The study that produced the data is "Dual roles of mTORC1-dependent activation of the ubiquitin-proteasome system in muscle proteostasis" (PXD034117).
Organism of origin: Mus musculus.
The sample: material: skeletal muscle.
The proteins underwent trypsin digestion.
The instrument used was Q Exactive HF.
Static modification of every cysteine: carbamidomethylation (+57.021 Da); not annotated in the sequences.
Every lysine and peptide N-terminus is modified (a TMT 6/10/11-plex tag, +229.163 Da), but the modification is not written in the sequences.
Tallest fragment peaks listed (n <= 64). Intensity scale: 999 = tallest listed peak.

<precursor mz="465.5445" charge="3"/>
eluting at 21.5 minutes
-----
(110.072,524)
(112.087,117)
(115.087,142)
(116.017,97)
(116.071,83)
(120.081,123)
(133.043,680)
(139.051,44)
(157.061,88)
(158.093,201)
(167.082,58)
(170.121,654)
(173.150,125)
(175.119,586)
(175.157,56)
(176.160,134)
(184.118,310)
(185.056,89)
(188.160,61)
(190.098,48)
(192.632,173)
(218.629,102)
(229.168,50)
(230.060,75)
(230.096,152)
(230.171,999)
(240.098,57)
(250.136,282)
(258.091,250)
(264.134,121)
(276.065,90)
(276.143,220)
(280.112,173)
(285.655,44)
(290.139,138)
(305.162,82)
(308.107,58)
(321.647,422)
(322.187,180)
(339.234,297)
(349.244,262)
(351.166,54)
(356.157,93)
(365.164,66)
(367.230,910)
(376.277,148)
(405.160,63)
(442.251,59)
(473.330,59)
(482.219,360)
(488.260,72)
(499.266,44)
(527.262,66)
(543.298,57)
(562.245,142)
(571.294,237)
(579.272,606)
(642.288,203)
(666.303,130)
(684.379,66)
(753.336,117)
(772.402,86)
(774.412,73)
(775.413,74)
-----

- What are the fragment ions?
  230.171 = tag ion | 367.230 = b1 | 133.043 = immonium C(cam) | 579.272 = y4 | 175.119 = y1 | 110.072 = immonium H | 321.647 = b3^2+ | 482.219 = y3 | 184.118 = b1^2+ | 339.234 = a1 | 258.091 = internal-PC | 642.288 = b3 | 158.093 = y1-NH3 | 322.187 = y2 | 280.112 = internal-CF-CO | 230.096 = internal-PC-CO | 562.245 = y4-NH3 | 290.139 = y4^2+ | 666.303 = y5 | 120.081 = immonium F | 264.134 = b2^2+ | 112.087 = immonium R-NH3 | 753.336 = y6 | 356.157 = b4-H2O^2+ | 276.065 = internal-CD | 305.162 = y2-NH3 | 527.262 = b2 | 365.164 = b4^2+ | 405.160 = internal-PCF | 308.107 = internal-CF | 499.266 = a2

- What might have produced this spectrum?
  * HCDSSPCFR	99%

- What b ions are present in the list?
  b1, b2, b3 and b4.

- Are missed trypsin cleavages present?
  None were missed.

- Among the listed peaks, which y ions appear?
  y1, y2, y3, y4, y5 and y6.

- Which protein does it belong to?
  Thrombospondin-4 (Thbs4, Q9Z1T2), residues 291 to 299.